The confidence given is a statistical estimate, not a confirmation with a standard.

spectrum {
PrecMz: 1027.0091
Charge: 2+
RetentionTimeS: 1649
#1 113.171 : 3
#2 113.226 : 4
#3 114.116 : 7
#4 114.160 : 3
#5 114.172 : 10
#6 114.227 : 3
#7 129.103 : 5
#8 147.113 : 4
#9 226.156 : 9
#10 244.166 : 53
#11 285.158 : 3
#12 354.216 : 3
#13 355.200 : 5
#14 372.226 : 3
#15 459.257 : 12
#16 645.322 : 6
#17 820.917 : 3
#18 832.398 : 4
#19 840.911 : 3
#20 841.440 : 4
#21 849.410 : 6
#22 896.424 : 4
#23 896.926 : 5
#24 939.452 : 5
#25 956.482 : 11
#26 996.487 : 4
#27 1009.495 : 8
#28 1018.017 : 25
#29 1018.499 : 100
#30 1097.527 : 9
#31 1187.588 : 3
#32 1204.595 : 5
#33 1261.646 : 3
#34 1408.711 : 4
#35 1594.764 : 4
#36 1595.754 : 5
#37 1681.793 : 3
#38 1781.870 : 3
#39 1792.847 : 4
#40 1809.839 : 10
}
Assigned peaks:
y1	147.11
y2	244.17
y3	372.23
y4	459.26
y6	645.32
y8	849.41
y9	996.49
y10	1097.53
b3	285.16
b8	841.44
b9	956.48
b11	1204.60
b13	1408.71
b15	1594.76
b16	1681.79
b17	1809.84
y1-H2O	129.10
y2-H2O	226.16
y3-H2O	354.22
y3-NH3	355.20
y8-NH3	832.40
b9-NH3	939.45
b11-NH3	1187.59
b17-NH3	1792.85
b17-H2O++	896.42
b17-NH3++	896.93
prec-H2O++	1018.02
prec-NH3++	1018.50
b15 iso1	1595.75
Possible peptides: {"QGVEASRLDTFGFGESQPK": "confident"}
PTMs: none; Formula: C89H137N25O31; Theoretical neutral mass: 2051.9912 Da; Bonds covered: 10 of 18

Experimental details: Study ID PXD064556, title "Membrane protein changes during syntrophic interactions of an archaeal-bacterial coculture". Species in the dataset: Nitratidesulfovibrio vulgaris str. Hildenborough and Methanococcus maripaludis S2. Recorded for this sample: material: whole cells; medium: CCMA medium, anaerobic, 37 °C; time: stationary phase. The protease used was trypsin. Instrument used: Orbitrap Exploris 480. Fragmentation used: HCD.